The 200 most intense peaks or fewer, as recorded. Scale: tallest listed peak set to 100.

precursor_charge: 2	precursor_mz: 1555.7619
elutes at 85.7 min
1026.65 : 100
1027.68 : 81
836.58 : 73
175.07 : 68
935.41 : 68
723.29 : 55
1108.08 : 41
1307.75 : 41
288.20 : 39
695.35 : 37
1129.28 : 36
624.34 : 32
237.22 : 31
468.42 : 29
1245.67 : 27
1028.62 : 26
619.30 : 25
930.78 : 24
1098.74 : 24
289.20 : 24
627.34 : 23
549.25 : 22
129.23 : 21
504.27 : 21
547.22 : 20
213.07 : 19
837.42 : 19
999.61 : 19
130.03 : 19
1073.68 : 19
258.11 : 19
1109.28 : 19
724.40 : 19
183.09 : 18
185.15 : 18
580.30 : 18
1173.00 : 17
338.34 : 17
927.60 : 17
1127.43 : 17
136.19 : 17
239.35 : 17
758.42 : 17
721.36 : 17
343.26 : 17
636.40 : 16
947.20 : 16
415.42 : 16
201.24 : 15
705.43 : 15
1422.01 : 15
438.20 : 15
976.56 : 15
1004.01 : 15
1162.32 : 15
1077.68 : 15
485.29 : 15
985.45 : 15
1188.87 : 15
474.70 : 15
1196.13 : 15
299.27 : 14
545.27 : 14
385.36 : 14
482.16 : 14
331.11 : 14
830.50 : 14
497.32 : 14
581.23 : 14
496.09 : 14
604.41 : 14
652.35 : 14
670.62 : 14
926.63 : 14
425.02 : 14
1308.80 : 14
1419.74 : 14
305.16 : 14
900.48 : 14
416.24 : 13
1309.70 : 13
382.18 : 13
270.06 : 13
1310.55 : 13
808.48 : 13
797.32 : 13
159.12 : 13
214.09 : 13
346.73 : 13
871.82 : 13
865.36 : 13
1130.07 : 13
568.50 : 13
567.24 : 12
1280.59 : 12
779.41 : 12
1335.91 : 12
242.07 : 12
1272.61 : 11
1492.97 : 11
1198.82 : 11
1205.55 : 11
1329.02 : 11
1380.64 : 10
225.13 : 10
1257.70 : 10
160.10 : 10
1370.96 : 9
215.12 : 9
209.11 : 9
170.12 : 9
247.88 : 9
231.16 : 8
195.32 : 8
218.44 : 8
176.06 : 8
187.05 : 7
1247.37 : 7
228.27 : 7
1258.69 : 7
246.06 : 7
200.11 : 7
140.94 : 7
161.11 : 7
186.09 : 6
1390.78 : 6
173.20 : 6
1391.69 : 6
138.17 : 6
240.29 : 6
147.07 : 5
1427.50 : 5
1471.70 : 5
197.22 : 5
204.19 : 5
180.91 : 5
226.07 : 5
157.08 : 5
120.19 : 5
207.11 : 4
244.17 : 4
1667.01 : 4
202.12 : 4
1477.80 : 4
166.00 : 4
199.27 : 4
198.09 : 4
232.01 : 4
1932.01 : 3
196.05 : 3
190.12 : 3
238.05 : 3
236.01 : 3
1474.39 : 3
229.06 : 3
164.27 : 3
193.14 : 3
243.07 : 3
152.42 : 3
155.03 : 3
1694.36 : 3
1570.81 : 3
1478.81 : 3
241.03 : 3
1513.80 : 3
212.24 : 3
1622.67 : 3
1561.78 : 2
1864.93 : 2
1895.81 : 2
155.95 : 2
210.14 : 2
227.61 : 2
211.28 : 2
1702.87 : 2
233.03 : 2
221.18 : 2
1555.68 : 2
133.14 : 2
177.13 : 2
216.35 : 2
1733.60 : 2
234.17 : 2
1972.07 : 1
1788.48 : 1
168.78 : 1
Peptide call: VHTSAAGVLVYPEPEEVEEVQIDESDLR
Estimated confidence: 99%
Molecular formula: C135H212N34O50
Calculated mass: 3109.5092 Da
Mass error: +0.0 ppm
Bonds covered: 13 of 27
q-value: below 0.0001
Protein: Peptide chain release factor 1 (prfA, A0R214)
Position in protein: 199-226
Stretches of unproven order: V1-H2, P12-D23, E24-D26
Fragment matches:
136.19 imm(Y)
157.08 y1-18
175.07 y1
209.11 a2
237.22 b2
288.20 y2
338.34 b3
425.02 b4
496.09 b5
549.25 b6-18
567.24 b6
619.30 y5
624.34 b7
695.35 a8
705.43 b8-18
723.29 b8
724.40 b8 isotope
808.48 a9
836.58 b9
837.42 b9 isotope
935.41 b10
1098.74 b11
1129.28 y19-18^2
1272.61 y22^2

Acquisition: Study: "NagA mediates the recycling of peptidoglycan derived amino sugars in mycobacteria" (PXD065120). Sample source (organism): Mycolicibacterium smegmatis. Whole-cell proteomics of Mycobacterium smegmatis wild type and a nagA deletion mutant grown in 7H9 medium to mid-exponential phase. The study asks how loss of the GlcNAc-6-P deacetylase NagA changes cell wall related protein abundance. Conditions of this sample: material: whole cells; medium: Middlebrook 7H9; time: mid-exponential phase (OD600 0.8); genotype: wild type. Proteolysis: trypsin. What were the spectra measured on? Orbitrap Fusion. Fragments were measured at unit resolution, so match them within 0.5 m/z.